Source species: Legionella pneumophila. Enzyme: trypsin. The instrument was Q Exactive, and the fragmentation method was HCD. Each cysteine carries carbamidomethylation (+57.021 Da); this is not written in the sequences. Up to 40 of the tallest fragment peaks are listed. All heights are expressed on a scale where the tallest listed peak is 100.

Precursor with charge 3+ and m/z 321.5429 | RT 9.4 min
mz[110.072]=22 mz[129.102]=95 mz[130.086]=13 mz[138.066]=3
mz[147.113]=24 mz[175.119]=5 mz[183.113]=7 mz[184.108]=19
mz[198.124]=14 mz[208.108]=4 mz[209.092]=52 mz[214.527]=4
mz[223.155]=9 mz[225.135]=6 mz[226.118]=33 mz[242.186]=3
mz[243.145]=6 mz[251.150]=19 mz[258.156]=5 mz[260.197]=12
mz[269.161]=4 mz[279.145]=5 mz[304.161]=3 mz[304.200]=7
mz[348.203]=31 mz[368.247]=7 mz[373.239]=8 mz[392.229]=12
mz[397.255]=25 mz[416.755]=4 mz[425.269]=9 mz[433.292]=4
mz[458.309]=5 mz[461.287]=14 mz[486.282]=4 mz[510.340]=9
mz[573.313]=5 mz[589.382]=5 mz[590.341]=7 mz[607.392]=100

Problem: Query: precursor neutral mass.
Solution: 961.607 Da = 3 × (m/z − 1.00728).

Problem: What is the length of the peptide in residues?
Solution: Its length is 8 residues.

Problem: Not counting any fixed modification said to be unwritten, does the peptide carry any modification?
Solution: No reportable modification.

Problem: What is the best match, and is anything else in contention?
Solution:
* INKPIHIK, 99%

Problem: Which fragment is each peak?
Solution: {"607.39": "y5", "129.10": "y1-H2O", "348.20": "int(PIH)", "397.26": "y3", "147.11": "y1", "110.07": "Imm-H", "461.29": "int(PIHI)", "130.09": "y1-NH3", "260.20": "y2", "425.27": "y7 2+", "510.34": "y4", "368.25": "y6 2+", "304.20": "y5 2+", "416.76": "y7-NH3 2+", "242.19": "y2-H2O"}

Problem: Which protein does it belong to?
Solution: DUF4442 domain-containing protein (JBK99_08360, A0AAN5TAH2), residues 125 to 132; it is shared, with other genes numbering 3.

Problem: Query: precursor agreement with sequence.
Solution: theoretical_mz=321.5430; error=-0.4 ppm.

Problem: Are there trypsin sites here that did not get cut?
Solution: Missed cleavages: none.